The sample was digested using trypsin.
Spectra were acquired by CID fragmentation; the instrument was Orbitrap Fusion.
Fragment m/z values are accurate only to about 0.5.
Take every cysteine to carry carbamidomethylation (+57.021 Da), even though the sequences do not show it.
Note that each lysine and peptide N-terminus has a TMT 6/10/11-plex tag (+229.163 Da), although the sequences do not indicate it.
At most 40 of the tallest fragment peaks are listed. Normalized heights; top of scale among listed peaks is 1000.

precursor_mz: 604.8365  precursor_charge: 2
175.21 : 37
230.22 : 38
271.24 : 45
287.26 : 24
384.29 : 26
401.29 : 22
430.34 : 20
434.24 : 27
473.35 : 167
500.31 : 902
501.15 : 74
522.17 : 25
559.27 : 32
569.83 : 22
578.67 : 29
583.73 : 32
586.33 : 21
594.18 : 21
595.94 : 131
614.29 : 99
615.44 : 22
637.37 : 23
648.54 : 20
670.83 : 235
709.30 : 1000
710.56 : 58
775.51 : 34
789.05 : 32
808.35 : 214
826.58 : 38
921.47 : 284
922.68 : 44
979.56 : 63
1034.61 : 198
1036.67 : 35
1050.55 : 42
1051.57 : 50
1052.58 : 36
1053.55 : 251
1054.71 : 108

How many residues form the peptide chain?
The peptide is 8 residues long.

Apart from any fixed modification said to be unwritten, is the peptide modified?
Negative.

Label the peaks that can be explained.
175.21 (y1), 271.24 (y2-NH3), 287.26 (b1), 384.29 (y3-NH3), 401.29 (y3), 434.24 (b2), 500.31 (y4), 501.15 (y4 13C), 594.18 (b3), 595.94 (parent-H2O(2+)), 709.30 (b4), 775.51 (y6), 808.35 (b5), 921.47 (b6), 1034.61 (b7)

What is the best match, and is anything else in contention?
GFCDVLLR (99%)